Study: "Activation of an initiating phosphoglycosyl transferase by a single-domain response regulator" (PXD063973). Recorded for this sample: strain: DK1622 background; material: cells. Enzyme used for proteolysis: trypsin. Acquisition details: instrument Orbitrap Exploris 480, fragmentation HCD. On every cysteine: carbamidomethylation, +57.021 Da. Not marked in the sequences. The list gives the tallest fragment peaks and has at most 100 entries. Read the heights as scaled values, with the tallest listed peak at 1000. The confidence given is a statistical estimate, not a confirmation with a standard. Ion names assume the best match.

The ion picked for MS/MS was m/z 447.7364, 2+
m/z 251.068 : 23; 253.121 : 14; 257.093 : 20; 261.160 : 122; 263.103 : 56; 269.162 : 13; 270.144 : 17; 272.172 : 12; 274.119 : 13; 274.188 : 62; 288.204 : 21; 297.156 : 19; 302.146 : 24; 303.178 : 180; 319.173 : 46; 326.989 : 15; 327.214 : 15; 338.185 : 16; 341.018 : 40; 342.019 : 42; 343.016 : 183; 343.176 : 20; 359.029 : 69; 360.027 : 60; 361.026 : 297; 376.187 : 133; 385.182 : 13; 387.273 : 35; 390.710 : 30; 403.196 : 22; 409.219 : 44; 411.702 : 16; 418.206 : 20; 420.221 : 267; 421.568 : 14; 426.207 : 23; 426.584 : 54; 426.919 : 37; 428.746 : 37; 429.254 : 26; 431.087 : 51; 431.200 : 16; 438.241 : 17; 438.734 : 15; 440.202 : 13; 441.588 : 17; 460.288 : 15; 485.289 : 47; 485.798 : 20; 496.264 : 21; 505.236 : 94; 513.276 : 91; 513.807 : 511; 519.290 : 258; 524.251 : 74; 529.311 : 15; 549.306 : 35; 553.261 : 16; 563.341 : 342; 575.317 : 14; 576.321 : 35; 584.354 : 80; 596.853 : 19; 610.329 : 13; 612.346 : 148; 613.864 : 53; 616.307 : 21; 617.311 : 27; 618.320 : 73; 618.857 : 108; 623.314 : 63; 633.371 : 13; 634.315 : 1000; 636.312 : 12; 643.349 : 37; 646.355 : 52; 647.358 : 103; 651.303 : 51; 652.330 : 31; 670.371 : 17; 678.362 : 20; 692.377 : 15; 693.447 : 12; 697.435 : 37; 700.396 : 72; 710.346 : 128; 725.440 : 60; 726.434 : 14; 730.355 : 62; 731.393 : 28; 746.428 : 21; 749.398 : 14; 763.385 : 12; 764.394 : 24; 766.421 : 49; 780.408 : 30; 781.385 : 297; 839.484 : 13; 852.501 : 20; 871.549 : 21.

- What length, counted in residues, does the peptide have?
  Residues: 8.

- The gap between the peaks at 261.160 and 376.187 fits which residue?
  Taking the difference yields 115.027, in agreement with aspartate (D), residue mass 115.027.

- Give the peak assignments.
  319.17 y3
420.22 y4
519.29 y5
634.32 y6
781.39 y7
261.16 b2
376.19 b3
302.15 y3-NH3
403.20 y4-NH3
616.31 y6-H2O
438.73 precursor-H2O²⁺

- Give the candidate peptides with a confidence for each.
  {"LFDVTSGR": "high, 98%"}
Probable co-eluting peptide: RGEIGVILSDQR (3+, m/z 448.25): y2 303.18, y3 418.21, y4 505.24, b5 513.28, b6 612.35, y5 618.32